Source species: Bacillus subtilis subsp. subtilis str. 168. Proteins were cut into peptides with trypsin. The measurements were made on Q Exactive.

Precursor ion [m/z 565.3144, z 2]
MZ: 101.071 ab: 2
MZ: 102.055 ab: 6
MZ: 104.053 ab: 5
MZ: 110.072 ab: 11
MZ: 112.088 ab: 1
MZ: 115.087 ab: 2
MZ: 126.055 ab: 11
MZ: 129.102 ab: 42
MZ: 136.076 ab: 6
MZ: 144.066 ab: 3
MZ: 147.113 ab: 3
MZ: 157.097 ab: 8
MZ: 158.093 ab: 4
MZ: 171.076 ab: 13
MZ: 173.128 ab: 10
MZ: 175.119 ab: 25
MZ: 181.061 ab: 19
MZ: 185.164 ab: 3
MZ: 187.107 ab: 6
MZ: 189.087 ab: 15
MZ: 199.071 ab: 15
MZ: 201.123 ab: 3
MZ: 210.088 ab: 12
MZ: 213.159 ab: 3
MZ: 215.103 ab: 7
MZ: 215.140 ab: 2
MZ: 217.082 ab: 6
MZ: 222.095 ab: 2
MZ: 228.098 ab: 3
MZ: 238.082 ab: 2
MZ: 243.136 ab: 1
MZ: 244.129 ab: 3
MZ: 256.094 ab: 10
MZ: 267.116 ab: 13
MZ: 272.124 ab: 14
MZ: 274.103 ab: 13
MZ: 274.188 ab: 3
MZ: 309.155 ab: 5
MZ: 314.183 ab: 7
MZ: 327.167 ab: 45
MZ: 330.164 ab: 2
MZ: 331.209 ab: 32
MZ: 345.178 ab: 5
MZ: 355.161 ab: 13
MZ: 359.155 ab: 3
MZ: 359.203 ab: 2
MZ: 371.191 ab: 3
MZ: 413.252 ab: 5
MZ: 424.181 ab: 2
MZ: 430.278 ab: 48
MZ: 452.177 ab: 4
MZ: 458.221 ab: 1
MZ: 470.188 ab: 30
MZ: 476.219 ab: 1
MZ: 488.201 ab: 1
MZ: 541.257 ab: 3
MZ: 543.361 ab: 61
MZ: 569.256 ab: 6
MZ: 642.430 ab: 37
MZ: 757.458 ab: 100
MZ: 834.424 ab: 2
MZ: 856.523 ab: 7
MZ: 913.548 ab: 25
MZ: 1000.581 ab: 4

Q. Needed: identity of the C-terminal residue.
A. The residue is arginine (R).

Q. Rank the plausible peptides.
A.
#1 ESGVDVIVGVR - 99%

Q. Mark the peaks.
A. {"y1": 175.12, "y2": 274.19, "y3": 331.21, "y4": 430.28, "y5": 543.36, "y6": 642.43, "y7": 757.46, "y8": 856.52, "y9": 913.55, "y10": 1000.58, "b2": 217.08, "b3": 274.10, "b5": 488.20, "y1-17": 158.09, "y3-17": 314.18, "y4-17": 413.25, "b2-18": 199.07, "b3-18": 256.09, "b4-18": 355.16, "b5-18": 470.19, "b6-18": 569.26, "a1": 102.06, "a2": 189.09, "internal-GV-28": 129.10, "internal-GV": 157.10, "internal-VI-28": 185.16, "internal-VD-28": 187.11, "internal-VI": 213.16, "internal-VD": 215.10, "internal-SGV": 244.13, "internal-GVD": 272.12, "internal-SGVD": 359.16, "internal-GVDV": 371.19, "imm. R-17": 112.09}

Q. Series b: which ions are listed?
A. b2, b3 and b5.

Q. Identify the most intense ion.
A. m/z 757.458: y7, the last 7 residues (DVIVGVR), charge 1+.